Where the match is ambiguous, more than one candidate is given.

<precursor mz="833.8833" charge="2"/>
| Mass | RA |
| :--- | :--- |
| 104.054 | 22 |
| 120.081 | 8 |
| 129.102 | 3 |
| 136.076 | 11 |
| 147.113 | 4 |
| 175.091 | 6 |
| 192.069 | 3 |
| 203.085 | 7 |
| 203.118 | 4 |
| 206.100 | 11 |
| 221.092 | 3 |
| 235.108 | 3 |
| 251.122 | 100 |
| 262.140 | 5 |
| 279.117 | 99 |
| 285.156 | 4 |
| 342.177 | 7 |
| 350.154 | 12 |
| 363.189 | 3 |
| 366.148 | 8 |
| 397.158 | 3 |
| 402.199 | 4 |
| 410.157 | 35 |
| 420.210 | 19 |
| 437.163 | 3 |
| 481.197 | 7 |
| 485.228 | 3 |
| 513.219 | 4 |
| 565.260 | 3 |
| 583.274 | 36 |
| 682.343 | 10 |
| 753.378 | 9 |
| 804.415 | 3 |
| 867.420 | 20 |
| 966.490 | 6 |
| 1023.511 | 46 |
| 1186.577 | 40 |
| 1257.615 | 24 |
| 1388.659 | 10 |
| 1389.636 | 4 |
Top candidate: MFMAYGVNAVYGTDK
Assignment confidence: high
PTMs: none; Elemental formula: C75H111N17O22S2; Calculated monoisotopic mass: 1665.7531 Da; Taxon: Bacillus subtilis; Measured neutral mass: 1665.752 Da; Residues whose order the peaks leave open: M1-F2
Ion assignments:
mz,ion
104.05,M immonium
120.08,F immonium
129.10,y(1)-H2O
136.08,Y immonium
147.11,y(1)
175.09,int. MA-CO
203.09,int. MA
221.09,int. YG
235.11,int. AY
251.12,a(2)
262.14,y(2)
279.12,b(2)
285.16,int. VNA
342.18,int. GVNA
350.15,int. FMA
363.19,y(3)
366.15,int. MAY
402.20,y(4)-H2O
410.16,b(3)
420.21,y(4)
481.20,b(4)
513.22,int. FMAY
565.26,y(5)-H2O
583.27,y(5)
682.34,y(6)
753.38,y(7)
867.42,y(8)
966.49,y(9)
1023.51,y(10)
1186.58,y(11)
1257.62,y(12)
1388.66,y(13)

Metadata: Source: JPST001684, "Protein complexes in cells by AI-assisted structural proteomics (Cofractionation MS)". Origin (species): Bacillus subtilis subsp. subtilis str. 168. Sample conditions: strain: 168. The proteins underwent trypsin digestion. Run on Q Exactive.